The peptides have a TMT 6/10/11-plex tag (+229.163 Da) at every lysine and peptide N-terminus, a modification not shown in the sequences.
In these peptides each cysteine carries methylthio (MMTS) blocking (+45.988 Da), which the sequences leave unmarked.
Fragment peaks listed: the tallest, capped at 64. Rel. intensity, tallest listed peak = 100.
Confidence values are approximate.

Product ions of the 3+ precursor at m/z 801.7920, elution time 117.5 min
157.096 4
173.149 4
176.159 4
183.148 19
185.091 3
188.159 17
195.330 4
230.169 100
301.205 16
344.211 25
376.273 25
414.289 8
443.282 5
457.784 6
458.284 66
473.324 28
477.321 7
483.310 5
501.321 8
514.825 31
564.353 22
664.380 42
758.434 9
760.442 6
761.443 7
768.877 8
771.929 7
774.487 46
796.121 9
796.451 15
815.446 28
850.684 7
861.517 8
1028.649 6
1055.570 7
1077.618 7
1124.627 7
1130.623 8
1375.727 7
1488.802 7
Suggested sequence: NVKDIPSDSQSPISTK [99%]
Calculated monoisotopic mass: 2402.3625 Da
Matched intensity: 71%
Bond coverage: 10 of 15
From protein: Myb-binding protein 1A (Mybbp1a, O35821)
Position in protein: 1156-1171
Protein's organism: Rattus norvegicus
Precursor neutral mass: 2402.354 Da
Ions assigned: y_1 376.273 | y_2 477.321 | y_3 564.353 | y_5 774.487 | y_6 861.517 | y_11 1375.727 | y_12 1488.802 | b_1 344.211 | b_2 443.282 | b_4^2+ 458.284 | b_5 1028.649 | b_5^2+ 514.825 | b_8^2+ 664.380 | b_10^2+ 771.929 | b_11^2+ 815.446 | prec-NH3^3+ 796.121 | internal-PS-CO 157.096 | internal-PS 185.091 | intact tag 230.169 | prec-NH3^3+ isotope 796.451

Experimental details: Species listed for the study: Mus musculus and Rattus norvegicus. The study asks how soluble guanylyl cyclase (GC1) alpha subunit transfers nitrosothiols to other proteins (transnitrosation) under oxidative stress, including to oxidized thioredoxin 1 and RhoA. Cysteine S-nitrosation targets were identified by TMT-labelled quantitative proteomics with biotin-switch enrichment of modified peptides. Digestion was done with trypsin. Analysis was carried out on Q Exactive HF.